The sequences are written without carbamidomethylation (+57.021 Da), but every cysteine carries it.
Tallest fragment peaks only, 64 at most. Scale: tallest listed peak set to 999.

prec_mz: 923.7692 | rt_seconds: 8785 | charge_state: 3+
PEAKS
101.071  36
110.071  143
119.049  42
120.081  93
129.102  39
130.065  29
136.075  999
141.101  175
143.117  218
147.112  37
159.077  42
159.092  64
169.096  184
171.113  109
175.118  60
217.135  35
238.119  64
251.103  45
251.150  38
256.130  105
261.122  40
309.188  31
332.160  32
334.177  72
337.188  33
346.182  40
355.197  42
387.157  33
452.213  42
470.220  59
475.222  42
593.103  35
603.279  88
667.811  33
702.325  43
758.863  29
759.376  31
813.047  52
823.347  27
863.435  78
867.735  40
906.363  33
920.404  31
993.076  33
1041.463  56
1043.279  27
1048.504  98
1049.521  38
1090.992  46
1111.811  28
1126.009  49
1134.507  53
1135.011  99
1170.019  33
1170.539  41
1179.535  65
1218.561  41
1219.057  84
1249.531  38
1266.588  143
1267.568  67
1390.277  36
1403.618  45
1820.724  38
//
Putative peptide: GIYPASVDFSTDLHSMGQFIQEGNR (very high, 99%)
Modified residues: none | Calculated monoisotopic mass: 2768.2864 Da | Precursor error: -0.2 ppm | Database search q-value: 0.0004 | Residues whose order the peaks leave open: G1-I2, D8-D12, G17-Q18, F19-I20, G23-N24
Annotation: Imm-Y 136.08; a(2)+ 143.12; internal PA 169.10; internal PA-CO 141.10; Imm-H 110.07; y(11)+ 1266.59; b(2)+ 171.11; internal PAS 256.13; y(20)++ isotope 1135.01; y(9)+ 1048.50; Imm-F 120.08; y(5)+ 603.28; y(22)++ isotope 1219.06; y(7)+ 863.44; b(3)+ 334.18; y(10)+ 1179.54; y(4)++ 238.12; y(1)+ 175.12; internal PASVD 470.22; y(18)++ 1041.46; y(20)++ 1134.51; y(20)-NH3++ 1126.01; y(19)++ 1090.99; y(12)+ 1403.62; y(12)++ 702.33; internal AS 159.08; y(4)+ 475.22; internal PASV 355.20; y(22)++ 1218.56; internal YP 261.12; y(3)+ 346.18; y(11)-NH3+ 1249.53; internal LH 251.15; Imm-Q 101.07; y(21)++ 1170.02; internal YPA 332.16; y(13)++ 758.86

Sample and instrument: For digestion, trypsin was used. MS2 spectra: HCD, acquired on Q Exactive.